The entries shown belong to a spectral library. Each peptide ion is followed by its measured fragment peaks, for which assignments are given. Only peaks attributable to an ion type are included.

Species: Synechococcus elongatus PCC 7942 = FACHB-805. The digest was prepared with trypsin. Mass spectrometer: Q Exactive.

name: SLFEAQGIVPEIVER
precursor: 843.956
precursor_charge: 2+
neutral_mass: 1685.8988
    Peak m/z       I(rel)   assignment
     1339.72           85          y12
     1210.68          236          y11
     1139.64          289          y10
     1122.62           95      y10-NH3
     1121.63           30      y10-H2O
     1011.58          657           y9
      954.56          139           y8
      841.48          395           y7
      742.41          715           y6
      733.35           32           b7
      725.38           66       y6-NH3
      530.26           38       b5-H2O
      516.31          149           y4
      477.24           66           b4
      459.22           47       b4-H2O
      439.25           80     int IVPE
      403.23           77           y3
      386.20           32       y3-NH3
      370.21           34     int AQGI
      348.19          181           b3
      348.16          211      int FEA
      340.19          130      int PEI
      330.18           75       b3-H2O
      329.14           49      int EAQ
      326.17           32      int VPE
      311.13           42  int EAQ-H2O
      304.16           61           y2
      299.17           66      int QGI
      277.12          408       int FE
      261.16           42       int LF
      257.12           57      int AQG
      249.12          141    int FE-CO
      233.16           48    int LF-CO
      227.10          139       int PE
      201.12          435           b2
      200.10           63       int AQ
      197.13           35       int VP
      175.12          298           y1
      173.13          387           a2
      171.11           78       int GI
      158.09           35       y1-NH3
      143.12           37    int GI-CO
      120.08          999        Imm-F
      102.06           31        Imm-E
      101.07           76        Imm-Q
Certainty: almost certain, 99%

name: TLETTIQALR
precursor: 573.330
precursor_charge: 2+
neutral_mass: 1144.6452
    Peak m/z       I(rel)   assignment
      931.52          298           y8
      913.51           64       y8-H2O
      802.48          164           y7
      701.43          115           y6
      600.38           67           y5
      487.30           91           y4
      359.24           64           y3
      288.20           48           y2
      215.14          228           b2
      187.14          999           a2
      175.12          197           y1
      158.09           64       y1-NH3
      102.06          113        Imm-E
      101.07          163        Imm-Q
Certainty: almost certain, 99%